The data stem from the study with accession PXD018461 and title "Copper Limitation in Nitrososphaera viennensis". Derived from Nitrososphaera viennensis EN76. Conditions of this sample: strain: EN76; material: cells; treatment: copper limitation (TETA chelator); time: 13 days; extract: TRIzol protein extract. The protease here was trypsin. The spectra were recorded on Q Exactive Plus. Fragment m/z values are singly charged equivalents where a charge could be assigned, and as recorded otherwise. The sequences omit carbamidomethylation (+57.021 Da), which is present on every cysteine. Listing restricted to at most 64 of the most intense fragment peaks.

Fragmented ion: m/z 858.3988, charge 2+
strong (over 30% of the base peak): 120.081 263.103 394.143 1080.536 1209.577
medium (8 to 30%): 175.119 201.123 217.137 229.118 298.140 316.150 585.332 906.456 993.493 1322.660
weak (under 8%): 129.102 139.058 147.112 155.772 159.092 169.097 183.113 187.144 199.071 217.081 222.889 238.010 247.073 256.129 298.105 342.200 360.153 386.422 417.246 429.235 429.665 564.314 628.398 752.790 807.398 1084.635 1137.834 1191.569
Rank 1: FDMIESSVNEFLER
Estimated confidence: 0.99
PTMs: none
Chemical formula: C75H114N18O26S
Theoretical neutral mass: 1714.7872 Da
Precursor error: -2.4 ppm
Cleavages seen: 9 of 13
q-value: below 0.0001
Source protein: histidine kinase (NVIE_021310, A0A060HLN9)
Position in protein: 461-474
Order not shown by the fragments: F1-D2, S7-V8, N9-E10, L12-E13
Fragment annotation: imm. F = 120.081 | y1 = 175.119 | int ES-H2O = 199.071 | int ES = 217.081 | int DM = 247.073 | b2 = 263.103 | b3 = 394.143 | y3 = 417.246 | y4 = 564.314 | y6 = 807.398 | y8 = 993.493 | y9 = 1080.536 | y10-H2O = 1191.569 | y10 = 1209.577 | y11 = 1322.660